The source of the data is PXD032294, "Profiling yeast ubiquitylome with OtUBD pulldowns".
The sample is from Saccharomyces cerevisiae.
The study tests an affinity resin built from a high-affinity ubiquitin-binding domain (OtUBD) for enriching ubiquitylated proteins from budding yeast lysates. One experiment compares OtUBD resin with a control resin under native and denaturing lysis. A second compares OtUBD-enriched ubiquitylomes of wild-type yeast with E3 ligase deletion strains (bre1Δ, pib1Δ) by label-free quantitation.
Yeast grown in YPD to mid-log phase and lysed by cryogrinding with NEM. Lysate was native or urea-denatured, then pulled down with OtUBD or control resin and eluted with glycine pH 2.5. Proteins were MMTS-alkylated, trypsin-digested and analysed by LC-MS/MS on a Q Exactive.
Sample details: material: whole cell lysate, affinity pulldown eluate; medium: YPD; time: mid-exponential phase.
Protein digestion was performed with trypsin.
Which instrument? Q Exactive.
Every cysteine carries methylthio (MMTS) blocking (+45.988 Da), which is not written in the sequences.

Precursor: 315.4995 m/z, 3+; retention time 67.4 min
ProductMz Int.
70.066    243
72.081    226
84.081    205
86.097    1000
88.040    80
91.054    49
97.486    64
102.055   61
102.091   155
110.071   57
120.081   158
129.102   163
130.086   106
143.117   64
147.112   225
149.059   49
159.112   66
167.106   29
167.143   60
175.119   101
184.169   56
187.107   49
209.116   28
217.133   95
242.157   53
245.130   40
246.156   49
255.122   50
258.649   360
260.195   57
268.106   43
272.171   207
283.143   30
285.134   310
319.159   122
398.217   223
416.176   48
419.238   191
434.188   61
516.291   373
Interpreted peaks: 84.081 immonium K-NH3, 86.097 immonium L/I, 88.040 immonium D, 110.071 immonium H, 120.081 immonium F, 129.102 y1-H2O, 130.086 y1-NH3, 147.112 y1, 285.134 b2, 319.159 y3, 398.217 b3, 416.176 y4-H2O, 434.188 y4
Proposed peptide: FHLLDGDK, probability 99%
PTMs: none; Formula: C43H65N11O13; Precursor mass error: +0.4 ppm; Intensity explained: 49%; Bonds covered: 5 of 7; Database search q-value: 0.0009; Protein match: Phosphoacetylglucosamine mutase (PCM1, P38628); Taxon: Saccharomyces cerevisiae; Observed mass: 943.477 Da; Order not fixed by the main ion series: F1-H2, G6-D7